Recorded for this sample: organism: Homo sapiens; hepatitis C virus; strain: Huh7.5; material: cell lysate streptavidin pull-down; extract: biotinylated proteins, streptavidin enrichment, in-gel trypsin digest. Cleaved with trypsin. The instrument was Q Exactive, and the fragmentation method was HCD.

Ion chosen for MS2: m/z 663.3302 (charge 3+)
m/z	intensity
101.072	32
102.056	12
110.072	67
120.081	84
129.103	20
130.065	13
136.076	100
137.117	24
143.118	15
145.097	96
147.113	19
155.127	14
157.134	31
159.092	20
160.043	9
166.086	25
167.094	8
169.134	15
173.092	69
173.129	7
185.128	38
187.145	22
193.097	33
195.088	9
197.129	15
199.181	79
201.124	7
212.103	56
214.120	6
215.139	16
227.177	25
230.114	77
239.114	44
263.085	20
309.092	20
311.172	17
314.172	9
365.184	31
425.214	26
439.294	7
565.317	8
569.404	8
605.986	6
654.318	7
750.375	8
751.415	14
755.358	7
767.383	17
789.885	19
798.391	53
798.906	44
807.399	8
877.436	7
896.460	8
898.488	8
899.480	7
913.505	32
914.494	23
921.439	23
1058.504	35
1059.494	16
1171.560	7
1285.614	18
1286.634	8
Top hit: TAGYPNVNIHNFTTSWR[+10.0083], 99%
Mods: a heavy SILAC label on R17; Chemical formula: C83[13C]6H128N22[15N]4O26; Error: +5.6 ppm; Intensity explained: 50%; Cleavages seen: 8 of 16; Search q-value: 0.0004; From protein: Spectrin beta chain, non-erythrocytic 1 (SPTBN1, Q01082); Position in protein: 187-203; Neutral mass: 1986.969 Da; Order not shown by the fragments: T1-A2, P5-V7, N8-I9, F12-W16
Identified fragments:
y1	185.128
y6	807.399
y7	921.439
y8	1058.504
y10	1285.614
y13^2	798.391
b2	173.092
b3	230.114
y13-17^2	789.885
b3-18	212.103
a2	145.097
int NV	214.120
int PNV	311.172
int PNVN	425.214
imm H	110.072
imm F	120.081
imm Y	136.076
imm W	159.092